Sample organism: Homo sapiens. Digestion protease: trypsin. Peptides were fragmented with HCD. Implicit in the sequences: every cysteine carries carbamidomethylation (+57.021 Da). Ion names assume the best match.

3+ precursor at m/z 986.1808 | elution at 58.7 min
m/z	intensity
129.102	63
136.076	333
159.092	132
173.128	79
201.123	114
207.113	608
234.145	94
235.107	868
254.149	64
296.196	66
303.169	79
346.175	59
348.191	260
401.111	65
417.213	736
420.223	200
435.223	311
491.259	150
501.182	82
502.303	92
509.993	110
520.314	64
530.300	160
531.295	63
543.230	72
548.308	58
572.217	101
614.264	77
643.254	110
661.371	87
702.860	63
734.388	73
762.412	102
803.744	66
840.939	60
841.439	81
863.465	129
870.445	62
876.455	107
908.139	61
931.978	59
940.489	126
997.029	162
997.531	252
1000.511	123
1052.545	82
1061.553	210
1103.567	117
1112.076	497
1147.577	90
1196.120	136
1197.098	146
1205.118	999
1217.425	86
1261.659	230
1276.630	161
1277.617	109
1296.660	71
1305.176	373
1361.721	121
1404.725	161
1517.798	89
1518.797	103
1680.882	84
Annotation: 234.145 y2, 420.223 y3, 491.259 y4, 661.371 y6, 762.412 y7, 863.465 y8, 1000.511 y9, 1147.577 y10, 1276.630 y11, 1404.725 y12, 702.860 y12 2+, 1517.798 y13, 876.455 y15 2+, 940.489 y16 2+, 997.029 y17 2+, 1061.553 y18 2+, 1112.076 y19 2+, 1205.118 y20 2+, 1261.659 y21 2+, 1305.176 y22 2+, 870.445 y22 3+, 1361.721 y23 2+, 908.139 y23 3+, 235.107 b2, 348.191 b3, 435.223 b4, 548.308 b5, 734.388 b6, 1680.882 b14, 840.939 b14 2+, 129.102 y1-H2O, 931.978 y16-NH3 2+, 1052.545 y18-H2O 2+, 1103.567 y19-NH3 2+, 1196.120 y20-H2O 2+, 1296.660 y22-NH3 2+, 417.213 b4-H2O, 530.300 b5-H2O, 207.113 a2, 520.314 a5, 173.128 int(LS-CO), 201.123 int(LS), 136.076 Imm-Y, 159.092 Imm-W, 841.439 b14 2+ M+1, 997.531 y17 2+ M+1, 1518.797 y13 M+1
Shortlist:
1. AYLSIWTELQAYIKEFHTTGLAWSK 0.99
PTMs: none
Calculated mass: 2955.5171 Da
Precursor mass error: +1.2 ppm
Matched intensity: 87%
Cleavages seen: 20 of 24
From protein: Adenylyl cyclase-associated protein 1 (CAP1, Q01518)
Observed mass: 2955.521 Da
Residues whose order the peaks leave open: A1-Y2, A11-Y12, G20-L21, S24-K25